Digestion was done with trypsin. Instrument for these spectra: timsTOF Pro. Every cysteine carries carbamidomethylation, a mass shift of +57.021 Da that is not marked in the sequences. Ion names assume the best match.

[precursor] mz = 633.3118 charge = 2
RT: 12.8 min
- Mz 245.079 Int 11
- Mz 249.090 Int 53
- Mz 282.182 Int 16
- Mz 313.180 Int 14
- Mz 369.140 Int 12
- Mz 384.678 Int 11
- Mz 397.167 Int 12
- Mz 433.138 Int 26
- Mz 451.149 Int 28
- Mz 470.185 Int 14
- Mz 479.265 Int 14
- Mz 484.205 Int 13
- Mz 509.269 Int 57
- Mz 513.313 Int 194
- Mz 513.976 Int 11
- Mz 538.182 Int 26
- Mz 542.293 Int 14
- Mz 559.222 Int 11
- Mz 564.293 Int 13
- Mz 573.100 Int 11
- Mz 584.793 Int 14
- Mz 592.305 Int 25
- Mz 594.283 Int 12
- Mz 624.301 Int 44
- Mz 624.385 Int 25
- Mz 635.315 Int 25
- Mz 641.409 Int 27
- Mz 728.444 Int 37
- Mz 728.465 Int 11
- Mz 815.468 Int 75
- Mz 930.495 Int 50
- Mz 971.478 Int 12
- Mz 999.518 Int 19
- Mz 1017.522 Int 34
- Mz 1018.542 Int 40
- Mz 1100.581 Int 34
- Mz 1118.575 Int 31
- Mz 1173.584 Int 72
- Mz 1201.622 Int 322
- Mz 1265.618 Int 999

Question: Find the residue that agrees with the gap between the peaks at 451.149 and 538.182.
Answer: Delta = 87.033; match: serine (S) (residue mass 87.032).

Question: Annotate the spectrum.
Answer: 513.313 y5; 641.409 y6; 728.444 y7; 815.468 y8; 930.495 y9; 1017.522 y10; 509.269 y10(2+); 1118.575 y11; 249.090 b2; 451.149 b4; 538.182 b5; 624.385 y6-NH3; 999.518 y10-H2O; 1100.581 y11-H2O; 433.138 b4-H2O; 624.301 prec-H2O(2+); 1265.618 prec; 282.182 int(PLA)

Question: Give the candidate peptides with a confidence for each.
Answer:
#1 M(+15.99)TSDSSKPLAGR (prob. 99%)